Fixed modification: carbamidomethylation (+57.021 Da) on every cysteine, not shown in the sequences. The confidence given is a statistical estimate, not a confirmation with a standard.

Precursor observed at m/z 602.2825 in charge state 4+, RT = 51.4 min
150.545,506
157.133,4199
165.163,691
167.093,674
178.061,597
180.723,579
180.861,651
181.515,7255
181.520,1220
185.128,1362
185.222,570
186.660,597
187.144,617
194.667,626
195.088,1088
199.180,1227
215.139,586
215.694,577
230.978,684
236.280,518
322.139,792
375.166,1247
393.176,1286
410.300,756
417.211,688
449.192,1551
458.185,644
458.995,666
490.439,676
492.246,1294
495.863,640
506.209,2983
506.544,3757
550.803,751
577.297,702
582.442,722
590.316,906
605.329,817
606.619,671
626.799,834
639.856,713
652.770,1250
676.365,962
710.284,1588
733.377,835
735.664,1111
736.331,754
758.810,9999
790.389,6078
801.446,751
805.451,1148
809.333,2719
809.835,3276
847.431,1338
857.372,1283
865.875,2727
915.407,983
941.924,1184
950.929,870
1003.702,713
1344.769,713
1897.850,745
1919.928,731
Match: AISAYAVLTPDEYYREDCNR, 0.90
Mods: only the fixed ones
Calculated mass: 2405.0958 Da
Mass error: +2.1 ppm
Intensity explained: 47%
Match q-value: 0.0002
Order not shown by the fragments: A1-I2, S3-Y5, E12-D17, C18-R20
Fragment ions:
150.545,506 ?
157.133,4199 a2
165.163,691 ?
167.093,674 ?
178.061,597 ?
180.723,579 ?
180.861,651 ?
181.515,7255 ?
181.520,1220 ?
185.128,1362 b2
185.222,570 ?
186.660,597 ?
187.144,617 ?
194.667,626 ?
195.088,1088 ?
199.180,1227 ?
215.139,586 ?
215.694,577 ?
230.978,684 ?
236.280,518 ?
322.139,792 int SAY
375.166,1247 ?
393.176,1286 int SAYA
410.300,756 ?
417.211,688 ?
449.192,1551 y3
458.185,644 ?
458.995,666 ?
490.439,676 ?
492.246,1294 ?
495.863,640 ?
506.209,2983 y11³⁺
506.544,3757 y11³⁺ 13C
550.803,751 ?
577.297,702 b6
582.442,722 ?
590.316,906 ?
605.329,817 ?
606.619,671 ?
626.799,834 ?
639.856,713 ?
652.770,1250 y9²⁺
676.365,962 b7
710.284,1588 y10²⁺
733.377,835 ?
735.664,1111 ?
736.331,754 ?
758.810,9999 y11²⁺
790.389,6078 ?
801.446,751 ?
805.451,1148 ?
809.333,2719 y12²⁺
809.835,3276 y12²⁺ 13C
847.431,1338 ?
857.372,1283 ?
865.875,2727 y13²⁺
915.407,983 y14²⁺
941.924,1184 y15-H2O²⁺
950.929,870 y15²⁺
1003.702,713 ?
1344.769,713 ?
1897.850,745 ?
1919.928,731 ?

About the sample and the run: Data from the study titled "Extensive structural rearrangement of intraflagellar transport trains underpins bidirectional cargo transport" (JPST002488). The origin of the sample is Chlamydomonas reinhardtii. The sample: strain: CC-4422 (dhc1b-3, mt+); genotype: dhc1b-3 temperature-sensitive dynein-2 heavy chain mutant; material: cilia; treatment: 34 °C for 10 hours, in situ DSSO cross-linking; medium: Tris-acetate-phosphate (TAP); extract: DSSO cross-linked peptides, size exclusion chromatography fraction; fraction: SEC C4. The protease used was trypsin. Tandem mass spectra were obtained on Orbitrap Eclipse.